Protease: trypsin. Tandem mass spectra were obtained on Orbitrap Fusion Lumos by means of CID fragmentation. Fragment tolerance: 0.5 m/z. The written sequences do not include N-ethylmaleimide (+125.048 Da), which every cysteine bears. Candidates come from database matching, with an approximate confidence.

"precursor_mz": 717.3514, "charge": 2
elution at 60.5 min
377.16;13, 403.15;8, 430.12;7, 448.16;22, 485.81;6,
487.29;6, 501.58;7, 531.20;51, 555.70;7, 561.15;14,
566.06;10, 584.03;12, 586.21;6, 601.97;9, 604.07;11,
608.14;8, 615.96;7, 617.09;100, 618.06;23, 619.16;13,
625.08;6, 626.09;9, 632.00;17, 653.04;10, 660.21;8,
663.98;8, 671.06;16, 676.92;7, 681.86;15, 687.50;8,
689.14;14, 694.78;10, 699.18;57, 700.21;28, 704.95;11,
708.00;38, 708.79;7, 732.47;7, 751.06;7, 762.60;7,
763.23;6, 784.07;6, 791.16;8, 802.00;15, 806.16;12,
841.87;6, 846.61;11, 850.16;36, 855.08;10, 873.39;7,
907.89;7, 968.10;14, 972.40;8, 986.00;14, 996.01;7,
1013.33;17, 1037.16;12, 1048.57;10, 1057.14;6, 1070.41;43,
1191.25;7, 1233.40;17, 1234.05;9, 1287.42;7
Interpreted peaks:
377.16,y3
448.16,y4
561.15,y5
632.00,y6
763.23,y7
850.16,y8
1013.33,y9
1070.41,y10
1233.40,y11
617.09,y11^2
584.03,b5
671.06,b6
802.00,b7
873.39,b8
1057.14,b10
1287.42,b12
430.12,y4-H2O
403.15,b4-H2O
566.06,b5-H2O
653.04,b6-H2O
784.07,b7-H2O
855.08,b8-H2O
708.00,precursor-H2O^2
Top candidate: SLYGYSMAIATEK (firm)
Modified residues: none
Chemical formula: C64H100N14O21S
Calculated mass: 1432.6908 Da
Precursor mass error: -1.8 ppm
Share of listed intensity explained: 47%
Protein: Sucrase-isomaltase, intestinal (Sis, F8VQM5)
Position in protein: 550-562
Protein's organism: Mus musculus
Order not shown by the fragments: S1-L2, T11-E12